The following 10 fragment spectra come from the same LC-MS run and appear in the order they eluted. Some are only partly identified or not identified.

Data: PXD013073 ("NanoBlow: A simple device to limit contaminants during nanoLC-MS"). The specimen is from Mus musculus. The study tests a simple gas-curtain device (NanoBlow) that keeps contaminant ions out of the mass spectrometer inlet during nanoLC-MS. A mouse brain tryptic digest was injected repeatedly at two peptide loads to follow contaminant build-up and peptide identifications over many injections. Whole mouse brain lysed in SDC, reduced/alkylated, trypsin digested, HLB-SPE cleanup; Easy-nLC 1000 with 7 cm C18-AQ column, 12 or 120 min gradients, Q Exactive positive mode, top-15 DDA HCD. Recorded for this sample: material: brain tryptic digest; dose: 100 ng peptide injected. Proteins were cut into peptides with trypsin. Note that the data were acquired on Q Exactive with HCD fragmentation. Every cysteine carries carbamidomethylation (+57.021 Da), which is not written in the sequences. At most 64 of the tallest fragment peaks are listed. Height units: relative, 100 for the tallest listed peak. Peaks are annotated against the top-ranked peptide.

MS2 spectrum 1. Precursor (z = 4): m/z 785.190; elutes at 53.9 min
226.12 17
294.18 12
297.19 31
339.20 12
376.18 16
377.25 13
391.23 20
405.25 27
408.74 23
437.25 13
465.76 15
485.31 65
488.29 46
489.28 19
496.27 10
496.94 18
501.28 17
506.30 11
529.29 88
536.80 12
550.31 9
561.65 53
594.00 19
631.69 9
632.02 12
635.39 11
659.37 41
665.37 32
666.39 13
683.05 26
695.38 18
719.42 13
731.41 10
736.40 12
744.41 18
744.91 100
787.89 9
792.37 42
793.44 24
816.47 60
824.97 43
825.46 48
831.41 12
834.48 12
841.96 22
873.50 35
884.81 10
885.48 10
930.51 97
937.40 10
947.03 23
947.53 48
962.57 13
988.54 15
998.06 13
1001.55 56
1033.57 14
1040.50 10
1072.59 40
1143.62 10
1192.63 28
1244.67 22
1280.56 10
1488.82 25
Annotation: 485.31 y4, 719.42 y6 +PH, 816.47 y7 +P, 408.74 y7^2+, 873.50 y8 +G, 437.25 y8^2+, 930.51 y9 +G, 465.76 y9^2+, 1001.55 y10 +A, 501.28 y10^2+, 1072.59 y11 +A, 536.80 y11^2+, 1143.62 y12 +A, 1244.67 y13 +T, 824.97 y17^2+, 550.31 y17^3+, 947.53 y28^3+, 297.19 b3 +PAK, 635.39 b6 +PQL, 834.48 b8 +AQ, 962.57 b9 +K, 695.38 b13^2+, 1488.82 b14 +V, 744.91 b14^2+, 496.94 b14^3+, 793.44 b15^2+ +P, 529.29 b15^3+, 841.96 b16^2+ +P, 561.65 b16^3+, 594.00 b17^3+ +P, 947.03 b18^2+ +I, 631.69 b18^3+, 665.37 b19^3+ +T, 736.40 b22^3+ +AAA, 884.81 b27^3+, 988.54 b19-H2O^2+, 226.12 internal PQ, 294.18 internal VPP, 339.20 internal PQL, 391.23 internal VPPP, 405.25 internal PPPI, 506.30 internal PPPIT, 632.02 b18^3+ 13C, 825.46 y17^2+ 13C
First choice: PAKPQLAQKPSQDVPPPITAAAGGPPHPQLK selected as M+1 (prob. 90%)
Modified residues: none

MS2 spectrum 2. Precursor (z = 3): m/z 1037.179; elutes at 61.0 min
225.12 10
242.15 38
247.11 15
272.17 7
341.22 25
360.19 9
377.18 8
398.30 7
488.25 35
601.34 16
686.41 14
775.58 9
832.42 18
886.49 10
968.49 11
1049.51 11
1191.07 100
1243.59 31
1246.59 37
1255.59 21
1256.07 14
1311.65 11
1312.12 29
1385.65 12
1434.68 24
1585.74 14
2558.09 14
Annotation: 832.42 y9, 1243.59 y13, 1191.07 y23^2+, 1311.65 y25^2+ +IQ, 1434.68 y27^2+ +VM(+15.99), 242.15 b2 +LQ, 341.22 b3 +V, 488.25 b4 +M(+15.99), 601.34 b5 +I, 968.49 y19-NH3^2+, 1246.59 y24-NH3^2+, 225.12 b2-NH3, 247.11 internal VM(+15.99), 360.19 internal VM(+15.99)I
First choice: LQVM(+15.99)IQPSEDIVRPEN(+0.98)GPEQPQAGSSASK (prob. 80%)

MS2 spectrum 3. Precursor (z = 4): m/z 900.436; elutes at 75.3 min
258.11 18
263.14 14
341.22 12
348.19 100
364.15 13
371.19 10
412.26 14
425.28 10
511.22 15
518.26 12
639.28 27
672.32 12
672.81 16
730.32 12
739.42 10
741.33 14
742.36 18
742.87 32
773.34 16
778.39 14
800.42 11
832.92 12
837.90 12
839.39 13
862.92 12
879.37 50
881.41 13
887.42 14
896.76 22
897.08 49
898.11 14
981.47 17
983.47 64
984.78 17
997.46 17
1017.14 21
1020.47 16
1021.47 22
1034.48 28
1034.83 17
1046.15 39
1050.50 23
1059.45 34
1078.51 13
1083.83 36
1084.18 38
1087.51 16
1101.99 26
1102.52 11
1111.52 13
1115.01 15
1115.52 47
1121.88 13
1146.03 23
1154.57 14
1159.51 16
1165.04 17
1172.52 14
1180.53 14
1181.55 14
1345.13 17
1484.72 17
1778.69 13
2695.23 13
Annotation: 800.42 y7, 887.42 y8 +S, 1111.52 y10 +SH, 773.34 y14^2+, 879.37 y16^2+ +PD, 1146.03 y21^2+, 896.76 y24^3+ +PHY, 983.47 y26^3+ +PY, 1017.14 y27^3+ +T, 1046.15 y28^3+ +S, 1083.83 y29^3+ +L, 348.19 b3 +SFL, 1021.47 b27^3+, 1050.50 b28^3+ +S, 1084.18 b29^3+ +T, 518.26 y5-NH3, 897.08 y24^3+ 13C
First choice: SFLLSTPYPHYHLGLLPDSDMTSHSQHSTATR selected as M+2 (prob. 90%)
Modified residues: none
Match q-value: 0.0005
Organism: Mus musculus

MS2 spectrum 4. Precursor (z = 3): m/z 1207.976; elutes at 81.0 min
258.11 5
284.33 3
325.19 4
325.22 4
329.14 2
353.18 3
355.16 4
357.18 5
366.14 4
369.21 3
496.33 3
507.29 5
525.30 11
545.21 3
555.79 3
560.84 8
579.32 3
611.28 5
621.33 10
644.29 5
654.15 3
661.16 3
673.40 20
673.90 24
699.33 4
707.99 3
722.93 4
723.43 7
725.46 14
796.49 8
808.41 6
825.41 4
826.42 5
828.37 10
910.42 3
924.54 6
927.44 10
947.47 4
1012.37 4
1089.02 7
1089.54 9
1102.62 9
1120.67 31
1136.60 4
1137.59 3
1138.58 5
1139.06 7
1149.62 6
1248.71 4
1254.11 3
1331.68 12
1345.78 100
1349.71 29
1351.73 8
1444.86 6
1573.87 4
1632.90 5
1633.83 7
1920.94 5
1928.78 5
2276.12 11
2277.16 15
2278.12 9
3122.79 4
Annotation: 725.46 y7, 796.49 y8 +A, 924.54 y9 +Q, 1120.67 y11 +PV, 560.84 y11^2+, 1248.71 y12 +Q, 1345.78 y13 +P, 673.40 y13^2+, 1444.86 y14 +V, 722.93 y14^2+, 1573.87 y15 +E, 1136.60 y22^2+, 525.30 b5, 1349.71 b12, 1089.02 b20^2+, 2276.12 b21 +V, 1138.58 b21^2+, 507.29 b5-H2O, 1331.68 b12-H2O, 808.41 b15-NH3^2+, 258.11 internal QE, 325.19 internal VPQ, 325.22 internal KPV, 329.14 internal AEQ, 355.16 internal PQE, 357.18 internal QEV, 369.21 internal PASL, 611.28 internal PQEQQ, 621.33 internal PQPVQA, 673.90 y13^2+ 13C, 723.43 y14^2+ 13C
First choice: EAKPVPQEQQTLPSVSAEQEVPQPVQAPASLLPK selected as M+1 (prob. 85%)
Modified residues: none
Organism: Mus musculus

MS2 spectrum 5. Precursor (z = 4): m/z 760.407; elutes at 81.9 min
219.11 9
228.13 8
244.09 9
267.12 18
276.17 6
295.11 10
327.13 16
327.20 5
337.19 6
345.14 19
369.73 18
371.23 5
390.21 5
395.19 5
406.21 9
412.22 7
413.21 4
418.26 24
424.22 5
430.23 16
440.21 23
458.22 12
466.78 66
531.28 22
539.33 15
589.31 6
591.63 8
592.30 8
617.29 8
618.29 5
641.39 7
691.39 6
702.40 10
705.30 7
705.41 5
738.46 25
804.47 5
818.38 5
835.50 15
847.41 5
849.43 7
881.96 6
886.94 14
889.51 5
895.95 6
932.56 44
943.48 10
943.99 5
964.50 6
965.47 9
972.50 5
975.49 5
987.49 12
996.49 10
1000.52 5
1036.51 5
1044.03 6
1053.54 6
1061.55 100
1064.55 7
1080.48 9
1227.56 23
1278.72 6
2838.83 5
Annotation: 641.39 y7, 738.46 y8 +P, 369.73 y8^2+, 835.50 y9 +P, 418.26 y9^2+, 932.56 y10 +P, 466.78 y10^2+, 996.49 b21^2+, 987.49 b21-H2O^2+, 1044.03 b22-H2O^2+, 228.13 internal GLG, 337.19 internal PPAA, 371.23 internal LGSL, 412.22 internal PGLGS, 424.22 internal PPAAS
First choice: NSPGLGSLVSPHGPHMPPAASIPPPPGLGGIK selected as M+2 (prob. 40%); N(+0.98)SPGLGSLVSPHGPHMPPAASIPPPPGLGGIK selected as M+1 (prob. 20%)
Either deamidation, or the instrument picked a heavier isotope.

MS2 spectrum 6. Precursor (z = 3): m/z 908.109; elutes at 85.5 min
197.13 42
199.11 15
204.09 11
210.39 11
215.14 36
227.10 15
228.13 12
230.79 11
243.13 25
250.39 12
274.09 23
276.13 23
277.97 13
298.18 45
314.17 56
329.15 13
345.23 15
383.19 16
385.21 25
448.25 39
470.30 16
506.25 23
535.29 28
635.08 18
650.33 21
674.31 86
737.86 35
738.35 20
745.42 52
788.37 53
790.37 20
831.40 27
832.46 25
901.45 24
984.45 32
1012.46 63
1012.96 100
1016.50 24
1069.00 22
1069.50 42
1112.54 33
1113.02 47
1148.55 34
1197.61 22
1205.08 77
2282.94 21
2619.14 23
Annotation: 448.25 y4, 535.29 y5 +S, 745.42 y7 +PI, 832.46 y8 +S, 1197.61 y11 +N(+0.98)IH, 984.45 y18^2+, 1012.96 y19^2+ +G, 1069.50 y20^2+ +L, 1113.02 y21^2+ +S, 1148.55 y22^2+ +A, 1205.08 y23^2+ +L, 314.17 b3 +ALE, 298.18 internal SPI, 385.21 internal SPIS
First choice: ALELASLGCSSDSYAN(+0.98)IHSPISPFGK (prob. 85%)
Modified residues: deamidation on N16
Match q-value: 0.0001
Organism: Mus musculus

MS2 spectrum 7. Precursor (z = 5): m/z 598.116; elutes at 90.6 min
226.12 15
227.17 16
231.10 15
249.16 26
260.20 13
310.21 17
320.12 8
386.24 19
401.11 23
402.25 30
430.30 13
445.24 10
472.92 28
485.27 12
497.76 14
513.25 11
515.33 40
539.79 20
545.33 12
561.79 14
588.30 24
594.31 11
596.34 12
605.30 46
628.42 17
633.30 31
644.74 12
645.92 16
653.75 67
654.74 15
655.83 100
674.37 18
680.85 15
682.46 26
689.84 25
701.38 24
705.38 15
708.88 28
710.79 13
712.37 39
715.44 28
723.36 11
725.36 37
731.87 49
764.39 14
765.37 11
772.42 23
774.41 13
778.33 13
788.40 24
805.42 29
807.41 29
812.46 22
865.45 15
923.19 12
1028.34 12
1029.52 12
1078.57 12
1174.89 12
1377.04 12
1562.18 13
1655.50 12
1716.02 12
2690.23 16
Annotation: 513.25 y4, 497.76 y8^2+, 561.79 y9^2+ +Q, 605.30 y10^2+ +S, 655.83 y11^2+ +T, 712.37 y12^2+ +L, 310.21 b3 +PVL, 633.30 b12^2+, 689.84 b13^2+ +L, 725.36 b14^2+ +A, 680.85 b13-H2O^2+, 594.31 parent-H2O^5+
First choice: PVLSEDSGLHETLALLTSQLRPDSNHR selected as M+1 (prob. 90%)
Modified residues: none
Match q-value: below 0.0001
Organism: Mus musculus

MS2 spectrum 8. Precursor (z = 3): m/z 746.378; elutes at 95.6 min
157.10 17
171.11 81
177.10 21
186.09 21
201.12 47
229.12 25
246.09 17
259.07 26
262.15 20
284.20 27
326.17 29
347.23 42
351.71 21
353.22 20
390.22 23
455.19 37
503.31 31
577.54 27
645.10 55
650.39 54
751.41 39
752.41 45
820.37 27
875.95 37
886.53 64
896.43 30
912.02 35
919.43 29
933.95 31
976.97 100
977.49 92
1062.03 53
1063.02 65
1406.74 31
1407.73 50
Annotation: 347.23 y3 +SLK, 503.31 y5 +GV, 650.39 y6 +F, 1406.74 y12, 875.95 y15^2+ +MNV, 976.97 y17^2+ +SD, 1062.03 y19^2+ +GL, 171.11 b2 +LG, 284.20 b3 +L, 353.22 b4-H2O
First choice: LGLSDMNVYDHELVFGVSLK selected as M+1 (prob. 60%); LGLSDMN(+0.98)VYDHELVFGVSLK (prob. 20%)
Either deamidation, or the instrument picked a heavier isotope.

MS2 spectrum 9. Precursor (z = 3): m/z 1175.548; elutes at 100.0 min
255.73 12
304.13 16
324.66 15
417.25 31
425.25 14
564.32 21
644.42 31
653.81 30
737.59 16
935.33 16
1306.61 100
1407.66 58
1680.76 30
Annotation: 417.25 y3 +LER, 564.32 y4 +F, 1306.61 y10, 653.81 y10^2+, 1407.66 y11 +T, 1680.76 b16
First choice: GTETGQYLAMDTEGLLYGSQTPNEECLFLER selected as M+2 (prob. 45%); GTETGQYLAMDTEGLLYGSQ(+0.98)TPNEECLFLER selected as M+1 (prob. 10%)
Either deamidation, or the instrument picked a heavier isotope.

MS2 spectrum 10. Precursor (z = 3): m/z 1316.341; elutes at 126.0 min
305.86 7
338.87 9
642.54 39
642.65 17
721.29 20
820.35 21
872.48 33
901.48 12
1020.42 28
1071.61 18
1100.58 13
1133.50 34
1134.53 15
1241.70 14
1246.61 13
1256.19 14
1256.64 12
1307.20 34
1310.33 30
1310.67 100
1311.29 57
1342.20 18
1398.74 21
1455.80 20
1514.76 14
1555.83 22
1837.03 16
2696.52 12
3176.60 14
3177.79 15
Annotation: 872.48 y8, 1071.61 y10 +AK, 1241.70 y12 +AV, 1455.80 y14 +DV, 1256.19 y25^2+, 1342.20 y27^2+ +AT, 1398.74 y28^2+ +L, 1246.61 b24^2+, 721.29 b6-H2O, 820.35 b7-H2O, 1020.42 b9-H2O, 1133.50 b10-H2O, 1310.33 parent-H2O^3+, 1310.67 parent-NH3^3+
First choice: Q(+0.98)VHDEEVAELLATLQASSQAAAEVDVAVAKPDLTSALR (prob. 25%); QVHDEEVAELLATLQASSQ(+0.98)AAAEVDVAVAKPDLTSALR (prob. 15%); QVHDEEVAELLATLQ(+0.98)ASSQAAAEVDVAVAKPDLTSALR (prob. 10%); QVHDEEVAELLATLQASSQAAAEVDVAVAKPDLTSALR selected as M+1 (prob. 5%)